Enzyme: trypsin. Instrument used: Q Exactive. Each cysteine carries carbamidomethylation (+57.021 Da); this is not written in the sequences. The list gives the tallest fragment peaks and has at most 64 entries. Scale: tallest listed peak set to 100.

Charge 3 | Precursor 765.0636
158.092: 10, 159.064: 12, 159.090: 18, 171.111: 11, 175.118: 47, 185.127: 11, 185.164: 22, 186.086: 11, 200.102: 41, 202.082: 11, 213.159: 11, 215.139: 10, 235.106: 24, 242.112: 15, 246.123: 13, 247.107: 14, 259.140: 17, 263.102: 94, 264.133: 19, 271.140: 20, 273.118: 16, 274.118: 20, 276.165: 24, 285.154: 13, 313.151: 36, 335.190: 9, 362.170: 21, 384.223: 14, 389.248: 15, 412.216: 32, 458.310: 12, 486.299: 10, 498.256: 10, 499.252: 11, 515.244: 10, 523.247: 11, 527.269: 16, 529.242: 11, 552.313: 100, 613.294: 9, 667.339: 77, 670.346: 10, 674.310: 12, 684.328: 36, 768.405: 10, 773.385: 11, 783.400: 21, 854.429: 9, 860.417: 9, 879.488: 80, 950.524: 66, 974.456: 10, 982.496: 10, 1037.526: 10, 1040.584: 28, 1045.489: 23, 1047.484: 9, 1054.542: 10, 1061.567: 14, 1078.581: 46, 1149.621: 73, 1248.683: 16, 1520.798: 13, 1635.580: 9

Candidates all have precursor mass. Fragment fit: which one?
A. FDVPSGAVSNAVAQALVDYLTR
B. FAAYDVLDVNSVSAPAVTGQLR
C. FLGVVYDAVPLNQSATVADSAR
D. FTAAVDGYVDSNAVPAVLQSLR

Result: A, FDVPSGAVSNAVAQALVDYLTR.

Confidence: 0.99
Annotated peaks:
552.31,y4
263.10,b2
879.49,y7
667.34,y5
1149.62,y10
950.52,y8
175.12,y1
1078.58,y9
200.10,internal-AQ
313.15,internal-PSGA
412.22,internal-PSGAV
276.17,y2
235.11,a2
1045.49,b11
185.16,internal-LV-CO
362.17,b3
271.14,internal-AQA
259.14,y2-NH3
1248.68,y11
273.12,internal-SNA
242.11,internal-PSG
389.25,y3
1061.57,y9-NH3
384.22,internal-AQAL
1520.80,y14
285.15,internal-NAV
674.31,b7
185.13,internal-AL
499.25,internal-PSGAVS
186.09,internal-NA
171.11,internal-AV
202.08,internal-SN
213.16,internal-LV
773.39,b8
215.14,internal-LT
974.46,b10
158.09,y1-NH3
860.42,b9